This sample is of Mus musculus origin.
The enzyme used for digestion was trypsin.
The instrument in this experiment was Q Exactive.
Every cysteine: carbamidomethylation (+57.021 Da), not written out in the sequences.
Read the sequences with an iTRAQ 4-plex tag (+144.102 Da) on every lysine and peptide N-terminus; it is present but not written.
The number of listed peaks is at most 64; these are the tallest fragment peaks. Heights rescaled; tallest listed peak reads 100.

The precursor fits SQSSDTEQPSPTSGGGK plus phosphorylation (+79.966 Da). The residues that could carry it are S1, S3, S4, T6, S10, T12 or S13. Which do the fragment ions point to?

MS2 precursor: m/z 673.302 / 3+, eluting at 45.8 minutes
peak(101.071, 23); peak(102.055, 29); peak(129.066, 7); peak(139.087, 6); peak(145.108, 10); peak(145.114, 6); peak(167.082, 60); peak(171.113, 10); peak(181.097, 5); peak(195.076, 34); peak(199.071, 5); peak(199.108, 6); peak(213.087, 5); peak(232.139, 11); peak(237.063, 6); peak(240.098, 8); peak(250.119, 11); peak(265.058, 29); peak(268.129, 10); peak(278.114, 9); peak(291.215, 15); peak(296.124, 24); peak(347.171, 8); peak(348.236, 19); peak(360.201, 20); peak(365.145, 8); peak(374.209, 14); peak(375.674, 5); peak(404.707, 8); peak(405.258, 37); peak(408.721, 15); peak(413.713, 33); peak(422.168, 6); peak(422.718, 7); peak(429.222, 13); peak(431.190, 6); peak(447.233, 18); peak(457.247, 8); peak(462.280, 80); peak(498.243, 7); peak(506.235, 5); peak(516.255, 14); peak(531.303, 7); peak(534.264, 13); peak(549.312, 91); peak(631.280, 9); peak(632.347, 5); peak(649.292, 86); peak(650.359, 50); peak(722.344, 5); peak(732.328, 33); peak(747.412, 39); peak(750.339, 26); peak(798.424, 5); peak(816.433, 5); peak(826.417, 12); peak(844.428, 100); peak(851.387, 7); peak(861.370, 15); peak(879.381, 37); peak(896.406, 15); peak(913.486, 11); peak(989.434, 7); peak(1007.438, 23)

The location is S10: SQSSDTEQPS(+79.97)PTSGGGK. S10, not T12, is consistent with y7^2+ at 374.209, y6 at 650.359 and y7 at 747.412. Modification at S10 explains y5 at 549.312, y6 at 650.359 and y7 at 747.412; modification at S13 does not. Modification at S10 explains b6 at 750.339, b7 at 879.381 and b8 at 1007.438; modification at T6 does not.

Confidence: secure, 99%
Marked peaks:
m/z 549.312: y5
m/z 649.292: b5
m/z 462.280: y4
m/z 650.359: y6
m/z 747.412: y7
m/z 879.381: b7
m/z 405.258: y3
m/z 732.328: b6-H2O
m/z 102.055: imm. E
m/z 265.058: internal-PS(+79.97)
m/z 750.339: b6
m/z 1007.438: b8
m/z 101.071: imm. Q
m/z 360.201: b2
m/z 348.236: y2
m/z 447.233: b3
m/z 291.215: y1
m/z 408.721: y8-H3PO4^2+
m/z 861.370: b7-H2O
m/z 896.406: y8-H2O
m/z 374.209: y7^2+
m/z 516.255: b4-H2O
m/z 429.222: b3-H2O
m/z 534.264: b4
m/z 232.139: b1
m/z 913.486: y9-H3PO4
m/z 145.108: whole tag
m/z 171.113: internal-PT-CO
m/z 631.280: b5-H2O
m/z 457.247: y9-H3PO4^2+
m/z 851.387: a7
m/z 531.303: y5-H2O
m/z 989.434: b8-H2O
m/z 199.108: internal-PT
m/z 237.063: internal-PS(+79.97)-CO
m/z 816.433: y8-H3PO4
m/z 632.347: y6-H2O
m/z 506.235: y9^2+
m/z 181.097: internal-PT-H2O
m/z 722.344: a6